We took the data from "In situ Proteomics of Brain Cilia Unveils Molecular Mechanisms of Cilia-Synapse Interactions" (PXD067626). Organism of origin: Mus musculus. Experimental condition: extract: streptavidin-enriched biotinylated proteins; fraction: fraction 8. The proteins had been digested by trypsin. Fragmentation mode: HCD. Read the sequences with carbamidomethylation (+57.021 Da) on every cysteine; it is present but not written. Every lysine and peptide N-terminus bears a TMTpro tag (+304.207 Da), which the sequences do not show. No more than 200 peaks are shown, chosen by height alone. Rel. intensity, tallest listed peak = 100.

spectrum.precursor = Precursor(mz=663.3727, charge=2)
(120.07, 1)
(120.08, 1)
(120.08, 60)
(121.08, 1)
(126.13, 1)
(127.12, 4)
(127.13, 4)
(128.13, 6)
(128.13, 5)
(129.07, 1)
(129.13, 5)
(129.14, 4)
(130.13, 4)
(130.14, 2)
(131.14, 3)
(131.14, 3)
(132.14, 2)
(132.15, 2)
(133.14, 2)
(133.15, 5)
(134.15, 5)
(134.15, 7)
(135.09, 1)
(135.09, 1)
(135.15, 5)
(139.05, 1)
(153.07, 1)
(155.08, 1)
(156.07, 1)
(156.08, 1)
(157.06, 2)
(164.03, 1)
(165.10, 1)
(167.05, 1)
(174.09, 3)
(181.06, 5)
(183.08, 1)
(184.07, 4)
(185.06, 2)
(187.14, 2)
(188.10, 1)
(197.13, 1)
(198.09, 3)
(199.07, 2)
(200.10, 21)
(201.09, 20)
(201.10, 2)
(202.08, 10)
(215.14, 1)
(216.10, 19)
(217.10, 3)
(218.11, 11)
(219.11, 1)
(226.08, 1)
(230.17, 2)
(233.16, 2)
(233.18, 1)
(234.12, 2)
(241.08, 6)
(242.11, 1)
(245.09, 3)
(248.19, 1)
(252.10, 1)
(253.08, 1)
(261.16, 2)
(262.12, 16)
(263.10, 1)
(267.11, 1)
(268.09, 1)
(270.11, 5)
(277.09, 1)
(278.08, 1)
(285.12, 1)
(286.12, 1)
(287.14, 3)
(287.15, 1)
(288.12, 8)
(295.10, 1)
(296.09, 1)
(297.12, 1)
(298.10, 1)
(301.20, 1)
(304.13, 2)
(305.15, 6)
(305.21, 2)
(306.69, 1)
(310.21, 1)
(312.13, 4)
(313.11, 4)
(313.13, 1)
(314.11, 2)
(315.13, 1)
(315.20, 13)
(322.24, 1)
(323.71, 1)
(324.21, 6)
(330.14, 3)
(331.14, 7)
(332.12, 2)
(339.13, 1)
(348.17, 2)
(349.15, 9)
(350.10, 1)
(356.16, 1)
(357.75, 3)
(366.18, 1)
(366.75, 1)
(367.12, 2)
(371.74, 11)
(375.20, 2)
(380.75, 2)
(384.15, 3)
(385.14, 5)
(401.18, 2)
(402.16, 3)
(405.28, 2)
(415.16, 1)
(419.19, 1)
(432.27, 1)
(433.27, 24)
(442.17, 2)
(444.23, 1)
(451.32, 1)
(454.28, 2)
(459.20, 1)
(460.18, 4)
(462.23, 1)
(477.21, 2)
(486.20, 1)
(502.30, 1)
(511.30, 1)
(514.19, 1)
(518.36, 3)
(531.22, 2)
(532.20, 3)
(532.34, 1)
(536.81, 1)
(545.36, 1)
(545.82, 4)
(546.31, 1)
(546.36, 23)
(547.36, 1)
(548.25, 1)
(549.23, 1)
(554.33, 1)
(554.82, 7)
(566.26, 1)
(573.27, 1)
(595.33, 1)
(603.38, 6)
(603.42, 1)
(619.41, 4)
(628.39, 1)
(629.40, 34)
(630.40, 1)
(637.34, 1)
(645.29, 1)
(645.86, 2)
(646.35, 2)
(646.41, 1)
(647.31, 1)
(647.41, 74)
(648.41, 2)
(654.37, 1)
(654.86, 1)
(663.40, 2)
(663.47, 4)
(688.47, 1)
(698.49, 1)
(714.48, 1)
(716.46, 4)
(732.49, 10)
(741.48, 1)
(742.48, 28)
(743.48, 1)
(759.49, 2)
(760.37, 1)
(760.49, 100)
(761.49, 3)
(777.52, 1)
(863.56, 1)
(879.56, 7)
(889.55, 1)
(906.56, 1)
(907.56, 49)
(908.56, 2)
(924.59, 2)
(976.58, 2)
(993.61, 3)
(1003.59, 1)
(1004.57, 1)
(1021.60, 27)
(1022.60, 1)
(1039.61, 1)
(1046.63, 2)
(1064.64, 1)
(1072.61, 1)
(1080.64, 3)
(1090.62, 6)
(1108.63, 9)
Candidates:
#1 QLTIFNSQA (99%)
Modifications: only the fixed ones
Monoisotopic mass: 1324.7312 Da
Precursor error: -0.2 ppm
Bonds covered: 7 of 8
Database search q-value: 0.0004
Neutral mass: 1324.731 Da
Peptide ends: one end was not made by the enzyme
Residues the ladder does not order: Q8-A9
Assigned peaks: 120.08 imm F; 121.08 imm F iso1; 126.13 tag reporter; 127.12 tag reporter; 127.13 tag reporter; 128.13 tag reporter; 128.13 tag reporter; 129.13 tag reporter; 129.14 tag reporter; 130.13 tag reporter; 130.14 tag reporter; 131.14 tag reporter; 131.14 tag reporter; 132.14 tag reporter; 132.15 tag reporter; 133.14 tag reporter; 133.15 tag reporter; 134.15 tag reporter; 134.15 tag reporter; 135.15 tag reporter; 174.09 int. NS-CO; 184.07 int. NS-H2O; 187.14 int. LT-CO; 188.10 int. SQ-CO; 197.13 int. LT-H2O; 198.09 int. SQ-H2O; 200.10 y2-H2O; 201.09 y2-NH3; 202.08 int. NS; 215.14 int. LT; 216.10 int. SQ; 218.11 y2; 233.16 int. IF-CO; 234.12 int. FN-CO; 261.16 int. IF; 262.12 int. FN; 287.14 y3-H2O; 288.12 y3-NH3; 305.15 y3; 305.21 tag ion; 312.13 int. NSQ-H2O; 330.14 int. NSQ; 331.14 int. FNS-H2O; 349.15 int. FNS; 375.20 int. IFN; 401.18 y4-H2O; 402.16 y4-NH3; 405.28 a1; 419.19 y4; 433.27 b1; 462.23 int. IFNS; 477.21 int. FNSQ; 518.36 a2; 546.36 b2; 547.36 b2 iso1; 548.25 y5-H2O; 549.23 y5-NH3; 566.26 y5; 619.41 a3; 629.40 b3-H2O; 630.40 b3-H2O iso1; 647.41 b3; 648.41 b3 iso1; 654.37 p-H2O++; 654.86 p-NH3++; 732.49 a4; 742.48 b4-H2O; 743.48 b4-H2O iso1; 760.49 b4; 761.49 b4 iso1; 879.56 a5; 889.55 b5-H2O; 907.56 b5; 908.56 b5 iso1; 993.61 a6; 1003.59 b6-H2O; 1004.57 b6-NH3; 1021.60 b6; 1022.60 b6 iso1; 1080.64 a7; 1090.62 b7-H2O; 1108.63 b7